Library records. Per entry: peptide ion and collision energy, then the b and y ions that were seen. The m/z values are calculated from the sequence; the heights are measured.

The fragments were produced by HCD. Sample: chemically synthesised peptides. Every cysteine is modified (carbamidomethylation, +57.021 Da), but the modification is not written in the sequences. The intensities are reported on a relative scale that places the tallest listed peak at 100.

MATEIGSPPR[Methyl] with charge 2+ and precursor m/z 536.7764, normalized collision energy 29
189.135 2 y1
203.085 14 b2
286.187 1 y2
304.133 9 b3
320.692 2 y6^2
383.240 21 y3
433.175 15 b4
435.738 2 y8^2
470.272 15 y4
527.294 100 y5
546.259 3 b5
640.378 49 y6
769.420 19 y7
870.468 21 y8
941.505 7 y9

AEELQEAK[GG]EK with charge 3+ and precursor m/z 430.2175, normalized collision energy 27
147.113 24 y1
201.087 100 b2
276.155 34 y2
295.169 9 y4^2
330.130 59 b3
443.214 46 b4
480.261 6 y7^2
518.293 93 y3
544.783 8 y8^2
571.272 15 b5
589.330 95 y4
718.373 100 y5
846.432 28 y6
959.516 11 y7

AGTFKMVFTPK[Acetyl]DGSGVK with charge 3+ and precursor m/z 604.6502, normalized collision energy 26
129.066 1 b2
147.113 8 y1
377.182 1 b4
415.224 86 y8^2
447.256 7 y5
465.748 17 y9^2
492.255 7 b9^2
562.283 17 y6
636.317 6 b6
683.347 2 b12^2
718.384 9 y13^2
732.389 11 y7
735.386 25 b7
791.919 4 y14^2
829.441 100 y8
882.454 32 b8
930.489 7 y9
983.502 18 b9

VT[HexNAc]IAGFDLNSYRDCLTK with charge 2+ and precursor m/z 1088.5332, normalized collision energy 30
147.113 9 y1
248.160 50 y2
521.275 45 y4
794.875 51 y13^2
830.393 73 y14^2
886.935 100 y15^2
955.467 16 y7
1042.499 21 y8
1156.542 39 y9
1269.626 85 y10
1384.653 63 y11
1531.721 20 y12
1588.742 44 y13
1659.780 17 y14
1772.864 15 y15